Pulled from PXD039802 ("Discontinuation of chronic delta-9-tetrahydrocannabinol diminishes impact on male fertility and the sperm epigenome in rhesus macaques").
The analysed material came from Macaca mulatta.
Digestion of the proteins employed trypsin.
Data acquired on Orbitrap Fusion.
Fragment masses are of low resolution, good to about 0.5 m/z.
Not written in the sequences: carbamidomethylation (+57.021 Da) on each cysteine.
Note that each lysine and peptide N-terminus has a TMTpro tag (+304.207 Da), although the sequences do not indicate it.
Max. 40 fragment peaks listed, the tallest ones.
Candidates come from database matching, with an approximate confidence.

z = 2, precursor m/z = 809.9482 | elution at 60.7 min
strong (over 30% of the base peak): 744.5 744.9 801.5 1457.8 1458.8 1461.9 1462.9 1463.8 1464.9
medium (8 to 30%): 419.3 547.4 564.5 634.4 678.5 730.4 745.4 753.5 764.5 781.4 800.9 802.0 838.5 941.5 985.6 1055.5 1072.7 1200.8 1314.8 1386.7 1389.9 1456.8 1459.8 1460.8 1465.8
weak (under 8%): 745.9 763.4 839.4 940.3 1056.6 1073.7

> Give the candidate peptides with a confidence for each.
1) NQSFCNKI, confident, 99%

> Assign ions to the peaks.
b1 (419.3) | b2 (547.4) | y2 (564.5) | b3 (634.4) | y3 (678.5) | b7^2 (744.5) | a4 (753.5) | b4-H2O (763.4) | b4-NH3 (764.5) | b4 (781.4) | precursor-H2O^2 (800.9) | y4 (838.5) | y4+i (839.4) | b5 (941.5) | y5 (985.6) | b6 (1055.5) | b6+i (1056.6) | y6 (1072.7) | y6+i (1073.7) | y7 (1200.8)

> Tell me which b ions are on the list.
b1, b2, b3, b4, b5, b6 and b7.

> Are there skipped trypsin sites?
The number of missed sites is 1: after K7.

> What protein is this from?
Acrosomal vesicle protein 1 (ACRV1, F6VYA2), residues 278 to 285; number of other genes with the same peptide: 1.